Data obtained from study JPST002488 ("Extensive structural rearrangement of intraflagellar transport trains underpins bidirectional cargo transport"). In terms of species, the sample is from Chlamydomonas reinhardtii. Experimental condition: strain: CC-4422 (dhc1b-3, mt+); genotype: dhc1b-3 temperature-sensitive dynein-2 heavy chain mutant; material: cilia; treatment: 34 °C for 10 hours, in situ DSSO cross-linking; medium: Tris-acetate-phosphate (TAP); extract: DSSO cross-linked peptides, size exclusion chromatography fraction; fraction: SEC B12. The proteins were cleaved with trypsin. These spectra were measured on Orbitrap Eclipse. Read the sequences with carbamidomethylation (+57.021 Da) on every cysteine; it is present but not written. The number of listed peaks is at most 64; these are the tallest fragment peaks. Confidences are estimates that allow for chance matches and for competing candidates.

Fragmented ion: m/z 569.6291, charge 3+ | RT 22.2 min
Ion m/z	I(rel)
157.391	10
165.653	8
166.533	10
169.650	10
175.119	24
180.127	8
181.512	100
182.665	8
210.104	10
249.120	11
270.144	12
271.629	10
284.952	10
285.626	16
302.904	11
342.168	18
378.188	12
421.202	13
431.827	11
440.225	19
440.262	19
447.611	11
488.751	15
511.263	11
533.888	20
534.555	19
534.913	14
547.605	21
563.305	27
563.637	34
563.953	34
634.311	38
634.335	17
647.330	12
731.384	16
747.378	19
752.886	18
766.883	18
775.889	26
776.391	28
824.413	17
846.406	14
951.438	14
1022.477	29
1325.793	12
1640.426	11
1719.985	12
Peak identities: 175.119 [y1], 440.225 [b4], 440.262 [y4], 488.751 [b9^2], 511.263 [b5], 563.953 [p-NH3^3], 634.311 [b12^2], 634.335 [y12^2], 731.384 [y7], 747.378 [y14^2], 766.883 [b15^2], 775.889 [y15^2], 776.391 [y15^2 iso1], 846.406 [y8]
Proposed peptides: {"RGPEAPPRDYGAPPAR": "99%"}
Modified residues: none
Formula: C74H115N25O22
Monoisotopic mass: 1705.8649 Da
Intensity explained: 35%
Backbone bonds with an ion: 8 of 15
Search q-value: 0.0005
From protein: Eukaryotic translation initiation factor 3 subunit A (CHLRE_13g564250v5, A0A2K3CZ51)
Protein positions: 939-954
Neutral mass: 1705.865 Da
Residues whose order the peaks leave open: P3-E4, P6-R8, Y10-A12, P13-A15